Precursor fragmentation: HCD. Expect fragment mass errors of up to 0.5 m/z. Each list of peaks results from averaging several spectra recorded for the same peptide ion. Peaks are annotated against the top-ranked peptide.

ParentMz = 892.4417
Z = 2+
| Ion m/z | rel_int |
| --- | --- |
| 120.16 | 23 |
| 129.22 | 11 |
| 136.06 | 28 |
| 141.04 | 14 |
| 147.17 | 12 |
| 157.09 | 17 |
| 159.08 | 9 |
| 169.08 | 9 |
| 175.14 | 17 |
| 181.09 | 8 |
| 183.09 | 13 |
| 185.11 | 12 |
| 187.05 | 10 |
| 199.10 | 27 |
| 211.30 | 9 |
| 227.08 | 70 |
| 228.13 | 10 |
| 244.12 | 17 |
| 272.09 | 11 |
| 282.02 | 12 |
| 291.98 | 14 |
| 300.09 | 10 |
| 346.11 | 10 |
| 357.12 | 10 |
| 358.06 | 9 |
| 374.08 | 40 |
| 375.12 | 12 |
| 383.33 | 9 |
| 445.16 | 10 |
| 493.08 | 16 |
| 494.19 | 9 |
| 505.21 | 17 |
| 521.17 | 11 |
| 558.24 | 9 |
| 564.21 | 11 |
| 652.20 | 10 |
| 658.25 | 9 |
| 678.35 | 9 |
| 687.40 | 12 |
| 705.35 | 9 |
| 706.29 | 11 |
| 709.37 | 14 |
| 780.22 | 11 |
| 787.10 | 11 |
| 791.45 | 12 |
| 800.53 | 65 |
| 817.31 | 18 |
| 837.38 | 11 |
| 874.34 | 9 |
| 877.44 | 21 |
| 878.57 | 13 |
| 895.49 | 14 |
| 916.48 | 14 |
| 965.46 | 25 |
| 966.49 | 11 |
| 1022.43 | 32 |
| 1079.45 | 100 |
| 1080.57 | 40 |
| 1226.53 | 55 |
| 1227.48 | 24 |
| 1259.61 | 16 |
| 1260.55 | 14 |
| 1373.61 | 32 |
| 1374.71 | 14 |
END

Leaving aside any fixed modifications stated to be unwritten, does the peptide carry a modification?
Negative.

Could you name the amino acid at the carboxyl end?
That is arginine (R).

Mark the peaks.
175.14 [y1]; 505.21 [y5]; 652.20 [y6]; 709.37 [y7]; 780.22 [y8]; 837.38 [y9]; 965.46 [y11]; 1022.43 [y12]; 1079.45 [y13]; 1226.53 [y14]; 1373.61 [y15]; 800.53 [y17++]; 185.11 [b2]; 282.02 [b3]; 558.24 [b5]; 705.35 [b6]; 157.09 [a2 or y1-H2O]; 687.40 [y15++ or b6-H2O]; 791.45 [a8 or y17-H2O++]; 120.16 [immonium F]; 966.49 [y11 isotope]; 1080.57 [y13 isotope]; 1227.48 [y14 isotope]; 1374.71 [y15 isotope]

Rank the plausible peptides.
ALPEFFGGAGGAGFGTATR
Reliability: 0.99